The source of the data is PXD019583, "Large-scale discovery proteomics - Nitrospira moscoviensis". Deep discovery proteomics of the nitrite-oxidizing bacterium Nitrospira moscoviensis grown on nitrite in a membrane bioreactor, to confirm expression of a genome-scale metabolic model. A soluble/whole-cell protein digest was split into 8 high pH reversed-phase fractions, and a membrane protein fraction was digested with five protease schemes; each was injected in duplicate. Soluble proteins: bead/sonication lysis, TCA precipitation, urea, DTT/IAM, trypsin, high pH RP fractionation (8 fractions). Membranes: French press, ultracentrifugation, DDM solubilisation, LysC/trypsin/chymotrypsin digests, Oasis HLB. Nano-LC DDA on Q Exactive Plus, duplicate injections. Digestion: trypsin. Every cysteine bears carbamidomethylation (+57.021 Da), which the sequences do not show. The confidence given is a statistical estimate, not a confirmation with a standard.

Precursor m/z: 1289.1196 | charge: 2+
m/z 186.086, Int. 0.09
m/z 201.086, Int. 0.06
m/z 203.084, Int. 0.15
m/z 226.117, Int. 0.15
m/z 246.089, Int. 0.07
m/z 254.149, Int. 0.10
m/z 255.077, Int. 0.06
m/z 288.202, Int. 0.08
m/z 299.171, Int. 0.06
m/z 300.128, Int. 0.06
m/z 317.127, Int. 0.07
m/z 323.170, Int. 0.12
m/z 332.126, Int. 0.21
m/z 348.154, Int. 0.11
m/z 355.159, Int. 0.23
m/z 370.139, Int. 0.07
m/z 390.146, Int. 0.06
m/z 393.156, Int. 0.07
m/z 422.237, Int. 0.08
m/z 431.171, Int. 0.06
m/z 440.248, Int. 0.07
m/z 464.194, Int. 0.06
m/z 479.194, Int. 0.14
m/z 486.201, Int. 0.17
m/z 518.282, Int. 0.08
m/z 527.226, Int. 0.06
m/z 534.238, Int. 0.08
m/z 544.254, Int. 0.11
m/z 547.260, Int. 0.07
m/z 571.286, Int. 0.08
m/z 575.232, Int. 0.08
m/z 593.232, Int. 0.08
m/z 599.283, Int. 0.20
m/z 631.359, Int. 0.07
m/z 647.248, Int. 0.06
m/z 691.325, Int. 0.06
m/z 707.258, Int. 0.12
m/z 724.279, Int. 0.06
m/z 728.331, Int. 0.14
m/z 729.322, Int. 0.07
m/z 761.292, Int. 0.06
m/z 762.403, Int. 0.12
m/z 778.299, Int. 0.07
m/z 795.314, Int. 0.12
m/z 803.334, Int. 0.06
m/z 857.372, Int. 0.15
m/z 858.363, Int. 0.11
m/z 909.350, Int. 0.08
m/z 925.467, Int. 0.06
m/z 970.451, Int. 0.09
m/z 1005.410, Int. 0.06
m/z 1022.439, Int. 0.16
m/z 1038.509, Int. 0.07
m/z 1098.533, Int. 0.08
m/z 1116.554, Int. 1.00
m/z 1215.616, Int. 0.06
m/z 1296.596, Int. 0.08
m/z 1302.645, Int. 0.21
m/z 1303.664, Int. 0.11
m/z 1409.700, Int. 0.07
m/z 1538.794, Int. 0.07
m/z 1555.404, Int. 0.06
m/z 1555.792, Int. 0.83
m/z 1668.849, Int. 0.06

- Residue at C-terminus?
  Lysine, i.e. K.

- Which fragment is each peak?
  518.282 -> y4; 631.359 -> y5 +I; 762.403 -> y6 +M; 1116.554 -> y9 +PQE; 1215.616 -> y10 +V; 1302.645 -> y11 +S; 1555.792 -> y14 +PGV; 203.084 -> b2 +MA; 332.126 -> b3 +E; 479.194 -> b4 +F; 724.279 -> b6 +MN; 795.314 -> b7 +A; 909.350 -> b8 +N; 1022.439 -> b9 +I; 1098.533 -> y9-H2O; 707.258 -> b6-NH3; 1005.410 -> b9-NH3; 186.086 -> internal NA; 201.086 -> internal AE; 226.117 -> internal PQ; 246.089 -> internal MN; 254.149 -> internal PGV; 299.171 -> internal ANI; 300.128 -> internal NAN; 317.127 -> internal MNA; 348.154 -> internal AEF; 355.159 -> internal PQE; 393.156 -> internal FMN; 431.171 -> internal MNAN; 440.248 -> internal PGVSV; 464.194 -> internal FMNA; 486.201 -> internal PQEM; 599.283 -> internal PQEMI

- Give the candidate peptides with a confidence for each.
  MAEFMNANIPGVSVPQEMIEELK
Assignment confidence: 99%

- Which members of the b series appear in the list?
  b2, b3, b4, b6, b7, b8 and b9.

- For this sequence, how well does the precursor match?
  The calculated m/z comes out at 1289.1235, for an error of -3.0 ppm.

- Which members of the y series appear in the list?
  y4, y5, y6, y9, y10, y11 and y14.

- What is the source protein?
  Methylenetetrahydrofolate reductase (metF, A0A0K2G846), residues 225 to 247.